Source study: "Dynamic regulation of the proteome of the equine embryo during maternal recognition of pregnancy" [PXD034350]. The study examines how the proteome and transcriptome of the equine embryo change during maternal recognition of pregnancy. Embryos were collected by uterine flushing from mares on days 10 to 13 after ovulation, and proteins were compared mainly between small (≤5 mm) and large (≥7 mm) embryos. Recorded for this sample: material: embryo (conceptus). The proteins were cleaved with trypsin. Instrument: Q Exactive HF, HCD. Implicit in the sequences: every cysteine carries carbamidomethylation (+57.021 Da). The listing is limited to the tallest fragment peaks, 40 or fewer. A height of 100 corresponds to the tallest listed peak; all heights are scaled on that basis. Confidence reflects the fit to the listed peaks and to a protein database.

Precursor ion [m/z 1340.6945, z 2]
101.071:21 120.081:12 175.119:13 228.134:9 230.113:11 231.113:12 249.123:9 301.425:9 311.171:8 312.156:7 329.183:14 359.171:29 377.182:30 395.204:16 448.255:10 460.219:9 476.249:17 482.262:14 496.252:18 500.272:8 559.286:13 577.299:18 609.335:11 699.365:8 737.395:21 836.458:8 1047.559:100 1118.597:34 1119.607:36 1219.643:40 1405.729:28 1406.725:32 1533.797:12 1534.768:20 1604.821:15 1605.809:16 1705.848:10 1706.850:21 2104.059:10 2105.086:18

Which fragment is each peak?
y9 (1047.559) | y11 (1219.643) | y10 isotope (1119.607) | y10 (1118.597) | y12 isotope (1406.725) | b3 (377.182) | b3-H2O (359.171) | y12 (1405.729) | imm Q (101.071) | y6 (737.395) | y4 (496.252) | b5 (577.299) | b4 (476.249) | y3 (395.204) | y14 (1604.821) | internal TQV (329.183) | y1 (175.119) | b5-H2O (559.286) | b2-H2O (231.113) | imm F (120.081) | y5 (609.335) | internal TQ (230.113) | a4 (448.255) | internal QV (228.134) | b2 (249.123) | internal PTSLT (500.272) | y7 (836.458) | internal PNV (311.171)

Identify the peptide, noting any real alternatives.
FTQVTPTSLTAQWTAPNVQLTGYR
Certainty: 0.99

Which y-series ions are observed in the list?
y1, y3, y4, y5, y6, y7, y9, y10, y11, y12 and y14.

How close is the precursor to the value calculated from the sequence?
By calculation the m/z is 1340.6901, which means an error of +3.3 ppm.

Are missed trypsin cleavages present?
Zero.

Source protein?
Fibronectin (FN1, Q28377), residues 1821 to 1844.